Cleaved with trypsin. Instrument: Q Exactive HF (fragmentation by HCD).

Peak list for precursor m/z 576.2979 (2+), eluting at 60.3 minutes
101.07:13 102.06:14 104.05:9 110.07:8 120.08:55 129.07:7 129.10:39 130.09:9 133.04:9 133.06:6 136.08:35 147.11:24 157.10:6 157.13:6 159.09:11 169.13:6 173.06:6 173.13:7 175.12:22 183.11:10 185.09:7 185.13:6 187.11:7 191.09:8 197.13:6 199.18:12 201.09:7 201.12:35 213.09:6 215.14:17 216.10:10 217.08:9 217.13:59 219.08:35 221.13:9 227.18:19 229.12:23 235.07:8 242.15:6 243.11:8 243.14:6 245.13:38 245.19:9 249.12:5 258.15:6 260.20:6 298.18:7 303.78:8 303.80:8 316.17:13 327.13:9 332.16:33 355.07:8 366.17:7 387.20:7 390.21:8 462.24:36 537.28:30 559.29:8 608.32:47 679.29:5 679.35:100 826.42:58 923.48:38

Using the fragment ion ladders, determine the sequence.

The precursor at m/z 576.2979 with charge 2+ has a neutral mass of 1150.581 Da.

y-ion series, C-terminus onward, starting at 19.018 (water plus a proton):
y1 175.12: +156.10 = R
y3 390.21: +215.09 = a gap consistent with N + T, or Q + S
y4 537.28: +147.07 = F
y5 608.32: +71.04 = A
y6 679.35: +71.03 = A
y7 826.42: +147.07 = F
y8 923.48: +97.06 = P
MH+ exceeds the last y ion by 228.11, corresponding to a gap consistent with D + L/I, or E + V, or M + P

What the steps support is [gap 228.11]PFAAF[gap 215.09]R; they leave the rest open.

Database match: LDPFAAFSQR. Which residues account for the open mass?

- LD: calculated 228.111, observed 228.11
- SQ: calculated 215.091, observed 215.09
The peptide's calculated mass is 1150.577 Da.

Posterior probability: 0.99
Peak annotations: 101.07 -> immonium Q, 120.08 -> immonium F, 175.12 -> y1, 185.09 -> int DP-28, 201.12 -> a2, 213.09 -> int DP, 216.10 -> int SQ, 217.13 -> int PF-28, 229.12 -> b2, 245.13 -> int PF, 298.18 -> a3, 316.17 -> int PFA, 387.20 -> int PFAA, 390.21 -> y3, 462.24 -> y8^2, 537.28 -> y4, 608.32 -> y5, 679.35 -> y6, 826.42 -> y7, 923.48 -> y8